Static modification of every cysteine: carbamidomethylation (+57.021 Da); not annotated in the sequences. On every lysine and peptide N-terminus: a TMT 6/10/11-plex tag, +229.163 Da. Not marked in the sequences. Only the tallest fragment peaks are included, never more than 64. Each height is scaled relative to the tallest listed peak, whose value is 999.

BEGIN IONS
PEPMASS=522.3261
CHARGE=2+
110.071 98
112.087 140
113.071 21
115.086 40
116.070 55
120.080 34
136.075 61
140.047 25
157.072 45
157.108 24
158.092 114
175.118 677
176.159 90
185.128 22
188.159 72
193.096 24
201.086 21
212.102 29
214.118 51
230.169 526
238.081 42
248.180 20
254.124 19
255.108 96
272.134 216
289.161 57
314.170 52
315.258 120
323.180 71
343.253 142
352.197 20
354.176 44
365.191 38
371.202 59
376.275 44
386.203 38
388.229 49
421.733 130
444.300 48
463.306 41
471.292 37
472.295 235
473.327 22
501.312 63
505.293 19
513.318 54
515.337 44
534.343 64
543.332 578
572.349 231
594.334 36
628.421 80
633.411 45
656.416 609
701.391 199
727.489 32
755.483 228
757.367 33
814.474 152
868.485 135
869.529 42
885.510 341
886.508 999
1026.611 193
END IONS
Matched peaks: {"y1": 175.118, "y2": 289.161, "y3": 388.229, "y4": 501.312, "y5": 572.349, "y6": 701.391, "b1": 343.253, "b2": 472.295, "b3": 543.332, "b4": 656.416, "b5": 755.483, "b6": 869.529, "y1-H2O": 157.108, "y1-NH3": 158.092, "y2-NH3": 272.134, "y3-NH3": 371.202, "a1": 315.258, "a2": 444.300, "a3": 515.337, "a4": 628.421, "a5": 727.489, "p-H2O++": 513.318, "AI internal": 185.128, "EA internal": 201.086, "VN internal": 214.118, "EAI internal": 314.170, "immonium R-NH3": 112.087, "cleaved tag": 230.169}
Shortlist:
- LEAIVNR (confidence 0.55)
- LEALVNR (confidence 0.40)
Precursor neutral mass: 1042.638 Da

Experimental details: The material is from Nematostella vectensis. Conditions of this sample: material: decellularized mesoglea (extracellular matrix). Protein cleavage by trypsin. Acquired on Q Exactive.